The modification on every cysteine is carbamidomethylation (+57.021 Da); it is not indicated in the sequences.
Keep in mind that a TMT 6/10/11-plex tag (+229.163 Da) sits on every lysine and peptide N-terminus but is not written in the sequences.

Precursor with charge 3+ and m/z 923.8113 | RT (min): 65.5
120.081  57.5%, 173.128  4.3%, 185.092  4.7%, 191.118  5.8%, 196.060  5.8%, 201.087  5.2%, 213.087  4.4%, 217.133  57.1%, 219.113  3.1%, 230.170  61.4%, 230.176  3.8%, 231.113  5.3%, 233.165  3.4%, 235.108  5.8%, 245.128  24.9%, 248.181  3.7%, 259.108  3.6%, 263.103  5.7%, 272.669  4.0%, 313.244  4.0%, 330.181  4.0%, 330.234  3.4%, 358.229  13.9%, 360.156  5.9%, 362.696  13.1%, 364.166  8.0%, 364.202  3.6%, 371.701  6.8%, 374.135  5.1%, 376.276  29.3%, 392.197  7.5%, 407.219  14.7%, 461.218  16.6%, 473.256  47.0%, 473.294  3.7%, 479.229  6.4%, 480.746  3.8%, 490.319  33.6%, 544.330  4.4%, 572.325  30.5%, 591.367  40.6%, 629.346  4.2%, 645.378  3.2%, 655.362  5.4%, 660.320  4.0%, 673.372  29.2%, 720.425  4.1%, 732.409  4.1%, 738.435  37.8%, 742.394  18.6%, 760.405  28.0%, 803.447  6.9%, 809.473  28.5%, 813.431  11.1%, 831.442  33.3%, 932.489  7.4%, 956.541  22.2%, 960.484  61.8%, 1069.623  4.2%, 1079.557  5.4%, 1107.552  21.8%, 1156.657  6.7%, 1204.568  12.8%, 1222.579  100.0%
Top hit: QDVTSAEFDPFFSLFAFTNK (prob. 99%)
Modified residues: only the fixed ones | Molecular formula: C125[13C]8H191N25[15N]2O37 | Calculated monoisotopic mass: 2768.4103 Da | Cleavages seen: 17 of 19 | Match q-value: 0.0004 | Source protein: Elongator complex protein 2 (Elp2, Q496Z0) | Position in protein: 642-661 | Observed mass: 2768.412 Da | Order not shown by the fragments: P10-F12
Interpreted peaks: 120.081 is immonium F | 185.092 is internal DP-28 | 191.118 is internal FA-28 | 201.087 is internal AE | 213.087 is internal DP | 217.133 is internal PF-28 | 219.113 is internal FA | 230.170 is intact tag | 235.108 is internal FS | 245.128 is internal PF | 263.103 is internal FD | 330.234 is a1 | 358.229 is b1 | 360.156 is internal FDP | 376.276 is y1 | 392.197 is internal PFF | 473.256 is b2 | 473.294 is y2-17 | 479.229 is internal PFFS | 490.319 is y2 | 544.330 is a3 | 572.325 is b3 | 591.367 is y3 | 645.378 is a4 | 655.362 is b4-18 | 673.372 is b4 | 720.425 is y4-18 | 732.409 is a5 | 738.435 is y4 | 742.394 is b5-18 | 760.405 is b5 | 803.447 is a6 | 809.473 is y5 | 813.431 is b6-18 | 831.442 is b6 | 932.489 is a7 | 956.541 is y6 | 960.484 is b7 | 1069.623 is y7 | 1079.557 is a8 | 1107.552 is b8 | 1156.657 is y8 | 1204.568 is b9-18 | 1222.579 is b9

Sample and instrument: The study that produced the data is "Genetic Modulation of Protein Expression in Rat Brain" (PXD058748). The sample under study is from Rattus norvegicus. Recorded for this sample: material: whole brain. Enzymatic digestion was performed using trypsin. The fragmentation method was HCD, and the measurements were made on Orbitrap Fusion.